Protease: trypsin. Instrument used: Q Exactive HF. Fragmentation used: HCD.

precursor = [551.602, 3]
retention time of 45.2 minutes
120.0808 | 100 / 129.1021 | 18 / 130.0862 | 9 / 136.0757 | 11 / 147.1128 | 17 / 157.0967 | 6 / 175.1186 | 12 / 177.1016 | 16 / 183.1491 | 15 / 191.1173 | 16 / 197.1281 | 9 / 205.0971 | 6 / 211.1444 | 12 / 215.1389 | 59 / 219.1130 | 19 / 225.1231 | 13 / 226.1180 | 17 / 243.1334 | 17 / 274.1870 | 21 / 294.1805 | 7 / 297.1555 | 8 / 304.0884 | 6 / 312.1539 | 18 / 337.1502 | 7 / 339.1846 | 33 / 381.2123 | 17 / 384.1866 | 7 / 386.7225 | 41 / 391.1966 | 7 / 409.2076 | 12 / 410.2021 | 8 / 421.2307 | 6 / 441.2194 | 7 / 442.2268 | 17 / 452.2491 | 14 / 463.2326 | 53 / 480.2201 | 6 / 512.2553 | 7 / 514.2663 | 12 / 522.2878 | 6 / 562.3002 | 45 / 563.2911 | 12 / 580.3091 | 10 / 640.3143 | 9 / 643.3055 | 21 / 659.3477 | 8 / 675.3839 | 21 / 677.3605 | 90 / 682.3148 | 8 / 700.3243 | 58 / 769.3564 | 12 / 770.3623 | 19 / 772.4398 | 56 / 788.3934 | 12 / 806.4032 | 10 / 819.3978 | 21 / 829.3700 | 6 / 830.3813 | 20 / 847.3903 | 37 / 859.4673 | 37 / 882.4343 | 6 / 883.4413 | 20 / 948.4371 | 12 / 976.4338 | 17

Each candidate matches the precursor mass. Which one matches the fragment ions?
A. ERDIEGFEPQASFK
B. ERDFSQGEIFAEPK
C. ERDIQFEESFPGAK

A; ERDIEGFEPQASFK. b and y ions matched: 13 for A, 1 for B and 2 for C.

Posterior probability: 0.99
Assigned peaks: F immonium = 120.0808, y(1)-H2O = 129.1021, y(1)-NH3 = 130.0862, y(1) = 147.1128, int. GF-CO = 177.1016, int. GF = 205.0971, int. PQ = 226.1180, y(2) = 294.1805, int. PQA = 297.1555, y(6)^2+ = 339.1846, y(3) = 381.2123, int. PQAS = 384.1866, y(4) = 452.2491, b(4) = 514.2663, y(5)-H2O = 562.3002, y(5) = 580.3091, b(5) = 643.3055, y(6)-H2O = 659.3477, y(6) = 677.3605, b(6)-H2O = 682.3148, b(6) = 700.3243, y(7)-H2O = 788.3934, y(7) = 806.4032, a(7) = 819.3978, b(7) = 847.3903, a(8) = 948.4371, b(8) = 976.4338
Probably mixed in: ELSPLVGMQK, 2+, precursor 551.30. Ions: b(2) = 243.1334, y(4) = 463.2326, y(6) = 675.3839, y(7) = 772.4398, y(8) = 859.4673